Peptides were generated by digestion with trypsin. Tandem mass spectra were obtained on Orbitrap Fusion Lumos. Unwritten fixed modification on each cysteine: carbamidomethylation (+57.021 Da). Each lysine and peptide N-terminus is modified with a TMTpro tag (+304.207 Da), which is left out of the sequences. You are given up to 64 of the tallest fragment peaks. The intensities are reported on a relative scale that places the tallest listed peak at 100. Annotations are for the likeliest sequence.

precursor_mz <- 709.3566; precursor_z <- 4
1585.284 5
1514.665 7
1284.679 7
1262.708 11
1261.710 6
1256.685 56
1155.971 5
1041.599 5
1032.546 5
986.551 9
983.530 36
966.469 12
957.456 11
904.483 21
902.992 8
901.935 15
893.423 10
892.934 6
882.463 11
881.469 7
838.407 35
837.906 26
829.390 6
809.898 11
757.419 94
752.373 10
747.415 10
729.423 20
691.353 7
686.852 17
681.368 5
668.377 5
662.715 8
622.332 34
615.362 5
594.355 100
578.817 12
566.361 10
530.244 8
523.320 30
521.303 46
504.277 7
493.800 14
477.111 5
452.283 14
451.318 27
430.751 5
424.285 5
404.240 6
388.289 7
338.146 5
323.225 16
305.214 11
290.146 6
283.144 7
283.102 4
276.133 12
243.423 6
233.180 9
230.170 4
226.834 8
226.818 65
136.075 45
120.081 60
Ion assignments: b3 at 594.355, b4 at 757.419, imm(F) at 120.081, y6²⁺ at 521.303, imm(Y) at 136.075, y12²⁺ isotope at 838.407, y8²⁺ at 622.332, b2 at 523.320, y12²⁺ at 837.906, b5 at 904.483, a4 at 729.423, y9²⁺ at 686.852, y13²⁺ at 901.935, b1 at 452.283, internal FQ at 276.133, y7²⁺ at 578.817, whole tag at 305.214, y14-NH3²⁺ at 957.456, y10²⁺ at 752.373, y13-NH3²⁺ at 893.423, a3 at 566.361, y2 at 290.146, y12-NH3²⁺ at 829.390, y13-H2O²⁺ at 892.934, y6 at 1041.599, b6 at 1032.546, a1 at 424.285
Best match: FAAYFQQGNMESN(+0.98)GKYVDR, 99%
Elemental formula: C114[13C]14H190N28[15N]4O38S; Calculated mass: 2833.3991 Da; Mass error: -0.6 ppm; Matched intensity: 60%; Cleavages seen: 13 of 18; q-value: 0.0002; Measured neutral mass: 2833.397 Da; Residues the ladder does not order: G8-N9, G14-V17, D18-R19